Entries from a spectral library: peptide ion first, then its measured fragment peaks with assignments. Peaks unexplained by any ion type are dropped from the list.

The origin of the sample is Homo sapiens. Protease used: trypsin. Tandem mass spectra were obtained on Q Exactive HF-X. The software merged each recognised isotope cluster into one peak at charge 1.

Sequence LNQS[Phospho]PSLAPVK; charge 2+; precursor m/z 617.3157
200.139[73] a2 | 211.108[138] b2-17
228.135[264] b2 | 243.109[85] int(NQ)
246.181[84] y2 | 298.177[30] int(PSL)
325.224[87] y3-18 | 339.169[56] b3-17
343.235[999] y3 | 369.214[65] int(PSLA)
390.737[70] y8-98^2+ | 396.263[37] y4-18
410.109[33] int(NQS[Phospho]) | 414.272[574] y4
425.215[95] b4-98 | 454.764[40] y9-98^2+
503.757[42] y9^2+ | 527.356[72] y5
614.390[134] y6 | 693.425[38] y7-18
711.442[986] y7 | 780.463[371] y8-98
793.427[44] b8-98 | 860.435[53] y8-18
878.443[142] y8 | 908.520[184] y9-98
988.500[303] y9-18 | 989.481[155] y9-17
1022.562[175] y10-98
Match probability: 0.99